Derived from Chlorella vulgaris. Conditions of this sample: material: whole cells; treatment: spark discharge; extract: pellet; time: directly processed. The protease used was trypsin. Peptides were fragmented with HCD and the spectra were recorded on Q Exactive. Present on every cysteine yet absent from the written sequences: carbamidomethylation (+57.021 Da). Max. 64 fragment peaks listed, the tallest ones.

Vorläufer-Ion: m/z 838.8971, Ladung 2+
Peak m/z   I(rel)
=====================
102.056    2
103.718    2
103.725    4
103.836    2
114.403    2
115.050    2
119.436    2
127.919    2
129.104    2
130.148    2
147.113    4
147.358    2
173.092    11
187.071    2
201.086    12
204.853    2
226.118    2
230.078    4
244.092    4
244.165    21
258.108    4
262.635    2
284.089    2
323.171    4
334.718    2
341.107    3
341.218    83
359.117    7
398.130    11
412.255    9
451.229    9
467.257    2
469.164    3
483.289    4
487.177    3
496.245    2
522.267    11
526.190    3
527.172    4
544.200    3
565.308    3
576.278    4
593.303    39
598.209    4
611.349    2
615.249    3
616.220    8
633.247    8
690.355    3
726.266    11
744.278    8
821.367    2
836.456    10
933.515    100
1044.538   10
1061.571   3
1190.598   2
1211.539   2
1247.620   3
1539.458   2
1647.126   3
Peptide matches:
1) AEGDGGEQPPQQAAPPK (prob. 99%)
Theoretical neutral mass: 1675.7802 Da
Share of listed intensity explained: 83%
Bond coverage: 13 of 16
Protein: Uncharacterized protein (D9Q98_003559, A0A9D4TT15)
Protein positions: 46-62
Neutral mass: 1675.780 Da
Residues whose order the peaks leave open: A1-E2, D4-G5, P10-Q11
Annotated peaks:
| m/z | ion |
|---|---|
| 147.113 | y(1) |
| 244.165 | y(2) |
| 341.218 | y(3) |
| 412.255 | y(4) |
| 483.289 | y(5) |
| 611.349 | y(6) |
| 836.456 | y(8) |
| 933.515 | y(9) |
| 467.257 | y(9)^2 |
| 1061.571 | y(10) |
| 1247.620 | y(12) |
| 201.086 | b(2) |
| 258.108 | b(3) |
| 487.177 | b(6) |
| 616.220 | b(7) |
| 744.278 | b(8) |
| 1044.538 | y(10)-NH3 |
| 469.164 | b(6)-H2O |
| 598.209 | b(7)-H2O |
| 726.266 | b(8)-H2O |
| 173.092 | a(2) |
| 115.050 | internal GG |
| 187.071 | internal EG |
| 226.118 | internal QP |
| 230.078 | internal GDG |
| 244.092 | internal GGE |
| 323.171 | internal QPP |
| 359.117 | internal EGDG |
| 451.229 | internal QPPQ |
| 522.267 | internal PPQQA |
| 593.303 | internal PPQQAA |
| 102.056 | E immonium |